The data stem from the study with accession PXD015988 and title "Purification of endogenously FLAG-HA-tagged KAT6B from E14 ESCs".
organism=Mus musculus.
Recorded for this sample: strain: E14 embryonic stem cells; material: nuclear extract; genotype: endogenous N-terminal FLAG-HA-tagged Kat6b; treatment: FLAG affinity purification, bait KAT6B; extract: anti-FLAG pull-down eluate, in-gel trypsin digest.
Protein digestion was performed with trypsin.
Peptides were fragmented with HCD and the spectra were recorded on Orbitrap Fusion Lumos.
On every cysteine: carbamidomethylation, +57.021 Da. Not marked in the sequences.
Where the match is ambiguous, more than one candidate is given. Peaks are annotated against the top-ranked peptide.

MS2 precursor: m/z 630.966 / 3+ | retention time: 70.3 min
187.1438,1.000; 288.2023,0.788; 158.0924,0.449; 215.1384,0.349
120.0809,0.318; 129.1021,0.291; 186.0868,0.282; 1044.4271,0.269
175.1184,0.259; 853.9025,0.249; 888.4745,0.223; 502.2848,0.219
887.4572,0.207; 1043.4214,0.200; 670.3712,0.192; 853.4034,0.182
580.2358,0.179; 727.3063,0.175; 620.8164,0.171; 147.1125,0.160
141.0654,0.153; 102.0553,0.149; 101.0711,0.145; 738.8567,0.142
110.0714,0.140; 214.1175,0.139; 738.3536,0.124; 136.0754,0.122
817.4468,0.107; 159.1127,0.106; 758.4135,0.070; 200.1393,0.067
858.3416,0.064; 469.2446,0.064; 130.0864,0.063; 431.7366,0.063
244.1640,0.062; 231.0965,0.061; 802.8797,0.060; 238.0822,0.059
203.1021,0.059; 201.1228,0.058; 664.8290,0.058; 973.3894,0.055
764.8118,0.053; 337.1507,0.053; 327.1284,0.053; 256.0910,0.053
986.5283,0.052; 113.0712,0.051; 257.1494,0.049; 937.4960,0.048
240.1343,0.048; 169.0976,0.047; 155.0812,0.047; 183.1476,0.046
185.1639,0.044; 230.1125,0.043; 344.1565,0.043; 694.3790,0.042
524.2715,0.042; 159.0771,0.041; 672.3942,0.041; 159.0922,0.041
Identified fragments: 102.0553 [imm(E)], 120.0809 [imm(F)], 136.0754 [imm(Y)], 158.0924 [a2], 175.1184 [y1], 186.0868 [b2], 288.2023 [y2], 664.8290 [y10++], 694.3790 [y5], 738.3536 [y11++], 738.8567 [y11++ iso1], 802.8797 [y12++], 853.4034 [y13++], 853.9025 [y13++ iso1], 937.4960 [y7]
Peptide call: NATEFDFEKDKYDIR, 0.99
Modified residues: none | Cleavages seen: 8 of 14 | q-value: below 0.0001 | Source protein: MORC family CW-type zinc finger protein 3 (Morc3, F7BJB9) | Protein positions: 206-220 | Order not fixed by the main ion series: N1-A2, D6-E8, K9-D10, K11-D13